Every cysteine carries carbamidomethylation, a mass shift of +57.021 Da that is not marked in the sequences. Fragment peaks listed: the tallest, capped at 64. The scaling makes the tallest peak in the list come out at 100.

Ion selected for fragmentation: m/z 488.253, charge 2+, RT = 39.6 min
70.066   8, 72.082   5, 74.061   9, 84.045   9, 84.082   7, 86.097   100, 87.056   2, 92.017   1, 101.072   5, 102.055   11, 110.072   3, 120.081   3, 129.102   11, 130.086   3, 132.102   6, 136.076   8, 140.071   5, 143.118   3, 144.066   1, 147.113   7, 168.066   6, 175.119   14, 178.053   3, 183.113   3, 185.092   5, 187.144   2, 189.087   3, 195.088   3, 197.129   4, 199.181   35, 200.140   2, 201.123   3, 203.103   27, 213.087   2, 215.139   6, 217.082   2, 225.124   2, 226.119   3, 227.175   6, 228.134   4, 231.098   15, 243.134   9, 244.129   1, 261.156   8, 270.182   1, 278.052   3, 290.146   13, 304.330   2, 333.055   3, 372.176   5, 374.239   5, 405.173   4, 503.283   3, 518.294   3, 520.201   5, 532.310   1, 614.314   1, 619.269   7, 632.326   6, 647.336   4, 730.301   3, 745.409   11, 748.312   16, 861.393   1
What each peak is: y1 (147.113), y2 (261.156), y3 (374.239), y4 (503.283), y5 (632.326), y6 (745.409), b2 (231.098), y1-H2O (129.102), y1-NH3 (130.086), y2-NH3 (244.129), y5-H2O (614.314), b2-H2O (213.087), a1 (74.061), a2 (203.103), int. LN-CO (200.140), int. EL-CO (215.139), int. EL-H2O (225.124), int. LN (228.134), int. EL (243.134), int. ELE (372.176), E-H2O immonium (84.045), K-NH3 immonium (84.082), L/I immonium (86.097), N immonium (87.056), E immonium (102.055)
Call: TELEELNK [99%]
Elemental formula: C41H70N10O17; Cleavage: one end was not made by the enzyme

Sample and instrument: Proteolysis was carried out with trypsin. Tandem mass spectra were obtained on Q Exactive.